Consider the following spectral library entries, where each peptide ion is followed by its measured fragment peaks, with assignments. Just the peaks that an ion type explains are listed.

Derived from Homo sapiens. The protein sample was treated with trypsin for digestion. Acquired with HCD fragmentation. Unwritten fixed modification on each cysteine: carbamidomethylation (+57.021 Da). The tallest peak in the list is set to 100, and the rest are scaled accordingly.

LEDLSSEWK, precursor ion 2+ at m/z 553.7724
```
	(102.06,21.1) [imm. E]
	(129.10,25.5) [y1-H2O]
	(130.09,15.5) [y1-NH3]
	(147.11,30.4) [y1]
	(159.09,7.8) [imm. W]
	(215.14,100.0) [a2]
	(243.13,45.9) [b2]
	(333.19,38.7) [y2]
	(358.16,25.2) [b3]
	(549.27,14.9) [y4]
	(636.30,33.1) [y5]
	(749.38,20.5) [y6]
	(864.41,98.1) [y7]
	(975.45,10.3) [y8-H2O]
	(993.45,35.2) [y8]
```
Match confidence: 99%

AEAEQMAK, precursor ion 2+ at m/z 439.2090
```
	(101.07,12.0) [imm. Q]
	(102.06,36.0) [imm. E]
	(129.10,72.3) [y1-H2O]
	(130.09,24.9) [y1-NH3]
	(147.11,45.7) [y1]
	(173.09,100.0) [a2]
	(183.08,6.0) [b2-H2O]
	(201.09,56.6) [b2]
	(218.15,17.0) [y2]
	(329.15,25.9) [int AEQ]
	(349.19,18.4) [y3]
	(459.24,5.7) [y4-H2O]
	(460.22,9.4) [y4-NH3]
	(477.25,12.8) [y4]
	(606.29,14.7) [y5]
	(677.33,76.2) [y6]
	(788.37,6.6) [y7-H2O]
	(806.37,8.9) [y7]
```
Match confidence: 99%

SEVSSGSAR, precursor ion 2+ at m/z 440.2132
```
	(102.06,2.2) [imm. E]
	(158.09,1.3) [y1-NH3]
	(159.11,3.8) [int VS-CO]
	(175.12,6.9) [y1]
	(187.11,6.5) [int VS]
	(189.09,60.3) [a2]
	(199.07,1.4) [b2-H2O]
	(217.08,93.0) [b2]
	(229.13,1.3) [y2-NH3]
	(230.12,2.5) [y5-H2O^2+]
	(246.16,1.5) [y2]
	(282.64,1.2) [y6^2+]
	(288.16,1.1) [a3]
	(298.14,2.4) [b3-H2O]
	(316.15,7.2) [b3]
	(333.19,1.9) [y3]
	(373.18,1.5) [y4-NH3]
	(385.17,1.1) [b4-H2O]
	(390.21,13.2) [y4]
	(403.18,1.3) [b4]
	(459.23,1.2) [y5-H2O]
	(460.22,1.3) [y5-NH3]
	(477.24,29.3) [y5]
	(546.26,4.4) [y6-H2O]
	(547.25,2.6) [y6-NH3]
	(564.27,100.0) [y6]
	(645.33,3.6) [y7-H2O]
	(663.34,75.7) [y7]
	(774.37,2.1) [y8-H2O]
```
Match confidence: 99%

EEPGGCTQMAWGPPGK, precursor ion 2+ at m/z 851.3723
```
	(129.10,6.4) [y1-H2O]
	(147.11,2.9) [y1]
	(155.08,4.9) [int PG]
	(204.13,2.7) [y2]
	(212.10,2.7) [int PGG]
	(231.10,6.3) [a2]
	(241.08,3.1) [b2-H2O]
	(259.09,5.3) [b2]
	(301.19,12.1) [y3]
	(372.13,5.1) [int PGGC]
	(380.23,2.1) [y4-H2O]
	(398.24,24.0) [y4]
	(455.26,29.4) [y5]
	(601.24,4.9) [int PGGCTQ]
	(641.34,12.0) [y6]
	(712.38,9.6) [y7]
	(713.82,4.0) [y14-NH3^2+]
	(722.33,100.0) [y14^2+]
	(843.42,8.4) [y8]
	(971.47,4.6) [y9]
	(1072.52,8.0) [y10]
	(1232.55,4.0) [y11]
	(1289.57,4.5) [y12]
	(1346.60,7.4) [y13]
	(1443.65,7.4) [y14]
```
Match confidence: 99%

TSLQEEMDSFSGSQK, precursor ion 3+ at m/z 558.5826
```
	(101.07,8.8) [imm. Q]
	(102.06,15.5) [imm. E]
	(104.05,27.0) [imm. M]
	(120.08,100.0) [imm. F]
	(129.10,26.0) [y1-H2O]
	(130.09,8.8) [y1-NH3]
	(145.06,4.8) [int SG]
	(147.11,21.2) [y1]
	(161.09,7.2) [a2]
	(173.13,6.0) [int SL-CO]
	(189.09,9.4) [b2]
	(201.12,9.0) [int SL]
	(241.08,5.2) [int EE-H2O]
	(242.15,8.0) [int LQ]
	(247.08,7.0) [int MD]
	(258.11,6.5) [int QE]
	(258.15,5.9) [y2-NH3]
	(259.09,4.9) [int EE]
	(275.17,4.7) [y2]
	(284.16,8.3) [b3-H2O]
	(362.20,6.3) [y3]
	(387.15,4.7) [int QEE]
	(419.23,22.2) [y4]
	(430.23,5.9) [b4]
	(506.26,66.3) [y5]
	(549.23,10.3) [y10-H2O^2+]
	(549.72,8.8) [y10-NH3^2+]
	(653.33,20.2) [y6]
	(670.30,8.0) [b6-H2O]
	(688.31,9.7) [b6]
	(740.36,19.9) [y7]
	(837.38,7.4) [y8-H2O]
	(855.38,19.9) [y8]
	(986.42,6.3) [y9]
	(1003.41,5.2) [b9-H2O]
```
Match confidence: 99%

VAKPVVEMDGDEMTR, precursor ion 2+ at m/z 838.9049
```
	(143.12,4.1) [a2]
	(169.13,9.1) [int PV-CO]
	(171.11,4.1) [b2]
	(175.12,5.5) [y1]
	(197.13,11.0) [int PV]
	(200.14,30.2) [int AK]
	(296.20,7.7) [int PVV]
	(299.21,6.0) [b3]
	(325.23,2.7) [int KPV]
	(396.26,3.7) [b4]
	(407.21,3.4) [y3]
	(425.24,4.4) [int PVVE]
	(495.33,4.7) [b5]
	(536.25,11.0) [y4]
	(594.40,5.5) [b6]
	(671.31,1.6) [int PVVEMD]
	(689.80,23.0) [y12^2+]
	(708.29,18.7) [y6]
	(723.45,1.5) [b7]
	(744.85,2.4) [y13-H2O^2+]
	(745.34,4.8) [y13-NH3^2+]
	(753.85,26.9) [y13^2+]
	(789.37,2.1) [y14^2+]
	(789.88,3.3) [y14^2+ isotope]
	(823.32,7.3) [y7]
	(830.40,5.7) [precursor-NH3^2+]
	(954.36,13.7) [y8]
	(1083.41,23.2) [y9]
	(1182.48,23.2) [y10]
	(1281.54,8.0) [y11]
	(1361.57,1.9) [y12-NH3]
	(1378.60,100.0) [y12]
	(1506.71,1.5) [y13]
```
Match confidence: 99%